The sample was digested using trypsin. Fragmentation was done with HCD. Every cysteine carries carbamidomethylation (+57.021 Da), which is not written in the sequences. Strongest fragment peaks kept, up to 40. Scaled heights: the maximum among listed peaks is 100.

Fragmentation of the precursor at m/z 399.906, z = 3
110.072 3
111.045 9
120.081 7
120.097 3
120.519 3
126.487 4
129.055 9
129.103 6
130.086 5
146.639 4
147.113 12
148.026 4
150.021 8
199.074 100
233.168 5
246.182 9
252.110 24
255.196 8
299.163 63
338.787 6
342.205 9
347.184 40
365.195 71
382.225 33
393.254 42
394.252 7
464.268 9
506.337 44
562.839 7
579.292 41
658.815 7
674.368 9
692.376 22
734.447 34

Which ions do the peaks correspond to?
147.113 -> y1 +K, 246.182 -> y2 +V, 393.254 -> y3 +F, 506.337 -> y4 +L, 734.447 -> y6 +DI, 252.110 -> b2 +HN, 365.195 -> b3 +I, 464.268 -> b4 +V, 579.292 -> b5 +D, 692.376 -> b6 +I, 129.103 -> y1-H2O, 130.086 -> y1-NH3, 347.184 -> b3-H2O, 674.368 -> b6-H2O, 342.205 -> int. DIL, 110.072 -> H immonium, 120.081 -> F immonium

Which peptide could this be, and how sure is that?
HNIVDILFVK 99%

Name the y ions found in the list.
y1, y2, y3, y4 and y6.

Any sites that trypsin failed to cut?
The peptide contains none.

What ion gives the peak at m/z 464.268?
Peak m/z 464.268 -> b4: the first 4 residues (HNIV), charge 1+.